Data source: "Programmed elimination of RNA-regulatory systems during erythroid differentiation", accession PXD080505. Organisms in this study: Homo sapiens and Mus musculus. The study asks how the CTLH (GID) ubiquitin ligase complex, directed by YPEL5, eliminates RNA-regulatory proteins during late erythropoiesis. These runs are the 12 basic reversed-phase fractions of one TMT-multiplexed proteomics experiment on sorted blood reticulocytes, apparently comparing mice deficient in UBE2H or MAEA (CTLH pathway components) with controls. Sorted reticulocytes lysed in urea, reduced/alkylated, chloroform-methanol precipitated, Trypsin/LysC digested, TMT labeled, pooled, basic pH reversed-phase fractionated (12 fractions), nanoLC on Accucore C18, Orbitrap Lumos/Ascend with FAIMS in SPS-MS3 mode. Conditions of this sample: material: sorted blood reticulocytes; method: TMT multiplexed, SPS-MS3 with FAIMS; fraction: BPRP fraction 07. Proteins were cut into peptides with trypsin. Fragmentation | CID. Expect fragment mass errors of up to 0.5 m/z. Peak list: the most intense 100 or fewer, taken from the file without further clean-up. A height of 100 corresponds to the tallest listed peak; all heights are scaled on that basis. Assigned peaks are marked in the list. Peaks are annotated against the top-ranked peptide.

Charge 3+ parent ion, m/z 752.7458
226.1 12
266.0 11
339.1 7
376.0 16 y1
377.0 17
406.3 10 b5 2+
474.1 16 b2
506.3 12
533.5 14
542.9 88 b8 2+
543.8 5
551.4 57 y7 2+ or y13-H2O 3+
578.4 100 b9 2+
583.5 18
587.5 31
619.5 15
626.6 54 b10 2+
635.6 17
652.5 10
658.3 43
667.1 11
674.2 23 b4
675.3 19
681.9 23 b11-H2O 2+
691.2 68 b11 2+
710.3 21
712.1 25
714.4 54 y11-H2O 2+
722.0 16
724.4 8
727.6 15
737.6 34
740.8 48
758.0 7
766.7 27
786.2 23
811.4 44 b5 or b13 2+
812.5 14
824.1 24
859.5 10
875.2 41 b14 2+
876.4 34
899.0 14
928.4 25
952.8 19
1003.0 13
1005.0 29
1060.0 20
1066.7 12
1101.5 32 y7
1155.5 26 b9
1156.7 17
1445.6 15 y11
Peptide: (+229.16)-LMISHSADAPQIQQMK(+229.16)
Confidence: high
Other contenders: none close
Theoretical neutral mass: 2255.2172 Da
Mass error: -0.7 ppm
Share of listed intensity explained: 49%
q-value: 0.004
Precursor neutral mass: 2255.216 Da